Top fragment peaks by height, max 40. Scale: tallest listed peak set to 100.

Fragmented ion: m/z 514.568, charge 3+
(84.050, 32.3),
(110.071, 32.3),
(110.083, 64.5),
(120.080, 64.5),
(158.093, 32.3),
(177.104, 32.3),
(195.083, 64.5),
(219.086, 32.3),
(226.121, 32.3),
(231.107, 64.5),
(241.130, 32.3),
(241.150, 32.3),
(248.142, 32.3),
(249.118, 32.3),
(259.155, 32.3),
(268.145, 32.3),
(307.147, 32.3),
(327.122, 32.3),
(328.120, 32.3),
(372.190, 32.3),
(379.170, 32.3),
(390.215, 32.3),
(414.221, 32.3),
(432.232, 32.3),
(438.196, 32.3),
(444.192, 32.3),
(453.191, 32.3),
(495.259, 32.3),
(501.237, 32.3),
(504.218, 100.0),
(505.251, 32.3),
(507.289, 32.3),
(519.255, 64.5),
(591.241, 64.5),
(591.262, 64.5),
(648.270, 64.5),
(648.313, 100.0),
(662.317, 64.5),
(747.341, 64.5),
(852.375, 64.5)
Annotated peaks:
390.215: y3
519.255: y4
648.313: y5
852.375: y7
504.218: b4
591.262: b5
747.341: b7
158.093: y1-NH3
372.190: y3-H2O
501.237: y4-H2O
241.130: b2-NH3
120.080: immonium F
Leading candidate: TRMDSVGFEESQR
Probability: 99%
Alternatives: n/a
Formula: C62H100N20O24S
Theoretical neutral mass: 1540.6940 Da
Share of listed intensity explained: 38%
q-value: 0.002

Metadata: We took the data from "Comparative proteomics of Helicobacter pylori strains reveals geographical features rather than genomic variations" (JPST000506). Sample conditions: organism: Helicobacter pylori. The proteins were cleaved with trypsin.